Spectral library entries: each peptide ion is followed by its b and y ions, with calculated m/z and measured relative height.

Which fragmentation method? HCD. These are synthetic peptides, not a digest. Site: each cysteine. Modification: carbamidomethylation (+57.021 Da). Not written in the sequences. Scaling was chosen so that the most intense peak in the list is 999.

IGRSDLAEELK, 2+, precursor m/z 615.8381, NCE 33
(147.113,481) = y1
(171.113,13) = b2
(260.197,499) = y2
(327.214,44) = b3
(357.201,17) = b7^2
(389.239,98) = y3
(414.246,7) = b4
(421.722,122) = b8^2
(486.243,138) = b9^2
(518.282,39) = y4
(529.273,194) = b5
(530.785,11) = y9^2
(542.785,18) = b10^2
(559.296,32) = y10^2
(589.319,35) = y5
(642.357,103) = b6
(702.403,74) = y6
(713.394,193) = b7
(817.430,9) = y7
(842.437,409) = b8
(904.462,35) = y8
(971.479,999) = b9
(1084.563,276) = b10
(1117.585,8) = y10

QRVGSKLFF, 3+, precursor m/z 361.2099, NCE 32
(143.087,30) = b2^2
(166.086,999) = y1
(285.167,181) = b2
(313.155,207) = y2
(385.238,31) = b7^2
(441.257,70) = b4
(458.772,38) = b8^2
(528.289,695) = b5
(641.366,46) = y5
(656.384,239) = b6

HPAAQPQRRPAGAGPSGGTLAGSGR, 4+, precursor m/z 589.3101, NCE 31
(175.119,15) = y1
(235.119,58) = b2
(280.661,16) = y6^2
(319.172,15) = y3
(376.194,155) = y4
(377.193,26) = b4
(447.231,230) = y5
(527.278,11) = b16^3
(544.278,8) = y13^2
(560.315,63) = y6
(565.292,17) = b18^3
(598.975,82) = b19^3
(636.670,37) = b20^3
(660.349,21) = b21^3
(661.363,30) = y7
(683.695,16) = y22^3
(698.371,17) = b14^2
(707.374,118) = y23^3
(708.367,16) = b23^3
(739.725,999) = y24^3
(775.406,16) = y9
(847.435,26) = b18^2
(862.438,16) = y10
(886.464,10) = b8
(897.959,67) = b19^2
(954.501,13) = b20^2

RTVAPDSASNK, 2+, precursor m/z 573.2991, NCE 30
(147.113,487) = y1
(261.156,520) = y2
(348.188,456) = y3
(428.262,197) = b4
(506.257,514) = y5
(640.341,999) = b6
(798.410,659) = b8
(885.442,598) = b9
(999.485,510) = b10

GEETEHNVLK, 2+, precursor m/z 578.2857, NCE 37
(147.113,999) = y1
(187.071,871) = b2
(260.197,356) = y2
(417.162,110) = b4
(473.308,242) = y4
(610.367,361) = y5
(683.263,144) = b6
(739.410,195) = y6
(797.306,386) = b7
(840.457,287) = y7
(896.374,347) = b8
(969.500,163) = y8

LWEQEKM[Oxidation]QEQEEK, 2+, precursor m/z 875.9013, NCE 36
(147.113,327) = y1
(276.155,326) = y2
(300.171,999) = b2
(429.213,156) = b3
(533.248,315) = y8^2
(533.257,315) = y4
(662.299,377) = y5
(790.358,123) = y6

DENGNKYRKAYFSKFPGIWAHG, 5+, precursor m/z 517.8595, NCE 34
(213.098,999) = y2
(235.611,63) = y4^2
(245.077,269) = b2
(284.135,370) = y3
(292.153,27) = y5^2
(338.184,33) = y9^3
(367.194,27) = y10^3
(369.184,811) = b9^3
(369.190,811) = y7^2
(416.141,27) = b4
(416.217,178) = y11^3
(442.724,92) = y8^2
(470.215,678) = y4
(506.772,28) = y9^2
(550.288,46) = y10^2
(553.273,48) = b9^2
(567.950,49) = b14^3
(583.299,132) = y5
(588.791,26) = b10^2
(616.972,58) = b15^3
(623.822,31) = y11^2
(640.320,288) = y6
(643.337,44) = y16^3
(668.331,145) = b17^3
(705.354,35) = y12^2
(706.025,47) = b18^3
(737.373,500) = y7
(787.373,52) = b13^2
(851.421,69) = b14^2
(884.441,42) = y8

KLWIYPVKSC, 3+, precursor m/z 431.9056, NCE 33
(179.048,126) = y1
(214.636,7) = b3^2
(242.186,93) = b2
(266.081,230) = y2
(295.652,663) = y5^2
(377.184,16) = y6^2
(394.175,752) = y3
(428.266,174) = b3
(493.244,320) = y4
(541.350,947) = b4
(590.297,999) = y5
(704.413,72) = b5
(753.360,19) = y6

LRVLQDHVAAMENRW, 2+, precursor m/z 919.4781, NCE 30
(270.192,79) = b2
(361.198,21) = y2
(369.261,36) = b3
(431.748,38) = b7^2
(475.241,312) = y3
(481.283,35) = b8^2
(482.345,29) = b4
(516.801,60) = b9^2
(552.320,82) = b10^2
(604.284,24) = y4
(610.404,62) = b5
(617.840,21) = b11^2
(682.361,18) = b12^2
(725.430,999) = b6
(735.324,45) = y5
(739.383,21) = b13^2
(784.886,34) = y13^2
(806.361,41) = y6
(817.433,191) = b14^2
(862.489,48) = b7
(862.936,14) = y14^2
(877.398,97) = y7
(961.558,57) = b8
(976.467,42) = y8
(1032.595,59) = b9
(1103.632,41) = b10
(1113.526,644) = y9
(1228.553,52) = y10
(1356.611,34) = y11
(1363.715,106) = b12
(1469.695,27) = y12
(1477.758,14) = b13
(1568.764,34) = y13